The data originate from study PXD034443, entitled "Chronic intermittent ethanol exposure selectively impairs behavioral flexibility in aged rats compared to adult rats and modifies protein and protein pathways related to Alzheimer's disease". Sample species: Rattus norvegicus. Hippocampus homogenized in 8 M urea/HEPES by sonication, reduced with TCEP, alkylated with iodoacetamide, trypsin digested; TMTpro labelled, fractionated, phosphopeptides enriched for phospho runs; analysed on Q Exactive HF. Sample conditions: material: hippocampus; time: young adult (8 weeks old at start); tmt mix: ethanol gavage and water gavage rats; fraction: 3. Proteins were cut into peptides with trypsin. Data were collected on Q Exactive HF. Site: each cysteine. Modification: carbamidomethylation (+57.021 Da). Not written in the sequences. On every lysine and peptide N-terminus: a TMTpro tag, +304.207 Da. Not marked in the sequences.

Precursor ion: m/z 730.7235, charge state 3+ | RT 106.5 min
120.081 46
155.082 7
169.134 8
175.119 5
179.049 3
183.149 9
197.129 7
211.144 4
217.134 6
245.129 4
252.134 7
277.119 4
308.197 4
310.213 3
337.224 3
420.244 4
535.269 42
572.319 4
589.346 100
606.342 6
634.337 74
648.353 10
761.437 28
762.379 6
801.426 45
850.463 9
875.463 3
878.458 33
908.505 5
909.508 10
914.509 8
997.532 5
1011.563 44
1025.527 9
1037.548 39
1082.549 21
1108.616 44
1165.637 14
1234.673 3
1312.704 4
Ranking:
#1 DDVPFFGPPLPDPAVFR, probability 99%
Mods: only the fixed ones; Chemical formula: C99[13C]7H153N21[15N]2O27; Monoisotopic mass: 2189.1482 Da; Cleavages seen: 11 of 16; Protein's organism: Rattus norvegicus; Order taken from the database: P4-F5, P11-D12, P13-F16
Annotated peaks: y1 at 175.12; y5 at 589.35; y7 at 801.43; y8 at 914.51; y9 at 1011.56; y10 at 1108.62; y11 at 1165.64; y12 at 1312.70; b1 at 420.24; b2 at 535.27; b3 at 634.34; b5 at 878.46; b6 at 1025.53; b7 at 1082.55; y5-NH3 at 572.32; a3 at 606.34; a5 at 850.46; a6 at 997.53; internal-GP at 155.08; internal-VP-CO at 169.13; internal-PL-CO at 183.15; internal-VP at 197.13; internal-PL at 211.14; internal-PF-CO at 217.13; internal-PF at 245.13; internal-GPP at 252.13; internal-PPL at 308.20; F immonium at 120.08